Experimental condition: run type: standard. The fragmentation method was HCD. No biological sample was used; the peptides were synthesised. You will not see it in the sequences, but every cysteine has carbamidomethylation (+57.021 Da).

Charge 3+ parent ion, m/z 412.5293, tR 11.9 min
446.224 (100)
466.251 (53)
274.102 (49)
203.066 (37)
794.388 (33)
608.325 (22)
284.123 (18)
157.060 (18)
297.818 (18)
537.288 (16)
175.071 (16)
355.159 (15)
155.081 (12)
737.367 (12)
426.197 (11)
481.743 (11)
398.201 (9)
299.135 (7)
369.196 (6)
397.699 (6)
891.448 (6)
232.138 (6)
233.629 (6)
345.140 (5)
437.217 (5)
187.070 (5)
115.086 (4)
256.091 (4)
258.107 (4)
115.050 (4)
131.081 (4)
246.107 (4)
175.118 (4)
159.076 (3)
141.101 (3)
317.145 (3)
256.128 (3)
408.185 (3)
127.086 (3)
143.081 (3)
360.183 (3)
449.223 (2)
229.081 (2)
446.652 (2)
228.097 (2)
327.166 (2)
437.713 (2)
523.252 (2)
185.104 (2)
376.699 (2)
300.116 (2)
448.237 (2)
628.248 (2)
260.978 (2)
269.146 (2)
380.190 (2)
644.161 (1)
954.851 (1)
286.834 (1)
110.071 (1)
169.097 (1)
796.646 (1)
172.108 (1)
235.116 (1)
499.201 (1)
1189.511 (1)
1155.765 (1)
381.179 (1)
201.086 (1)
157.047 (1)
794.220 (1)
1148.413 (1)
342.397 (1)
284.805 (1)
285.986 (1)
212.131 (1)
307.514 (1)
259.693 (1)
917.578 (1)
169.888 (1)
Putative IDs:
1. SDAAPGEAAPHGR [99%]
Molecular formula: C50H78N18O19
Theoretical neutral mass: 1234.5691 Da
Share of listed intensity explained: 83%
Precursor neutral mass: 1234.566 Da
Labelled peaks:
y9(2+) 446.224
y4 466.251
b3 274.102
b2 203.066
y8 794.388
y6 608.325
int PGE 284.123
y5 537.288
a2 175.071
int DAAP 355.159
int PG 155.081
y7 737.367
int PGEAA 426.197
y10(2+) 481.743
y3 369.196
y8(2+) 397.699
y9 891.448
y2 232.138
y4(2+) 233.629
b4 345.140
y9-18(2+) 437.217
int DA 187.070
int AA-28 115.086
b3-18 256.091
int DAA 258.107
a3 246.107
y1 175.118
int DA-28 159.076
int AP-28 141.101
a4 317.145
int PG-28 127.086
int AA 143.081
y7-18(2+) 360.183
y4-17 449.223
y9-17(2+) 437.713
int PGEAAP 523.252
y3(2+) 185.104
y4-18 448.237
y5(2+) 269.146
imm. H 110.071
int AP 169.097
int PH 235.116
int EA 201.086